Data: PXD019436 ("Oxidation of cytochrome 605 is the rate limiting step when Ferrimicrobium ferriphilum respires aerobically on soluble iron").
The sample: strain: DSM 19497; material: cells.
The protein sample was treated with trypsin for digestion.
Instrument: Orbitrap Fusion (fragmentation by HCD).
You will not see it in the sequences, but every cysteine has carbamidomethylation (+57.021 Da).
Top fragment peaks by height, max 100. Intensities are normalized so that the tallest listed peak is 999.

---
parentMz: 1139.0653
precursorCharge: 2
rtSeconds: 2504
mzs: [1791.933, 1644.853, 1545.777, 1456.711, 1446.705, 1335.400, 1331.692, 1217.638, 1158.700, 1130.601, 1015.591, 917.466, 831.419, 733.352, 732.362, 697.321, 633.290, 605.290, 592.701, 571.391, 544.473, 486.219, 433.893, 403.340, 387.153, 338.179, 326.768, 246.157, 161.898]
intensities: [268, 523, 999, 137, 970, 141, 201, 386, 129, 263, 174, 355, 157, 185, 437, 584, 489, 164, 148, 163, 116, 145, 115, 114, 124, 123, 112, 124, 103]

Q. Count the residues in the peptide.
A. A total of 21 residues.

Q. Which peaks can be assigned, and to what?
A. 246.157 y2+ +AR, 571.391 y5+ +VLI, 1015.591 y9+, 1130.601 y10+ +D, 1217.638 y11+ +S, 1331.692 y12+ +N, 1446.705 y13+ +D, 1545.777 y14+ +V, 1644.853 y15+ +V, 1791.933 y16+ +F, 486.219 b5+, 633.290 b6+ +F, 732.362 b7+ +V, 831.419 b8+ +V, 605.290 a6+, 387.153 int AEDA

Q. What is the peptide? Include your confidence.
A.
* VAEDAFVVDNSDESLDVLIAR 99%

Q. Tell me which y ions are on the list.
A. y2, y5, y9, y10, y11, y12, y13, y14, y15 and y16.

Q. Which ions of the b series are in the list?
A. b5, b6, b7 and b8.

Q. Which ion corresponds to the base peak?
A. That's y14+ at m/z 1545.777, in other words the last 14 residues (VDNSDESLDVLIAR), charge 1+.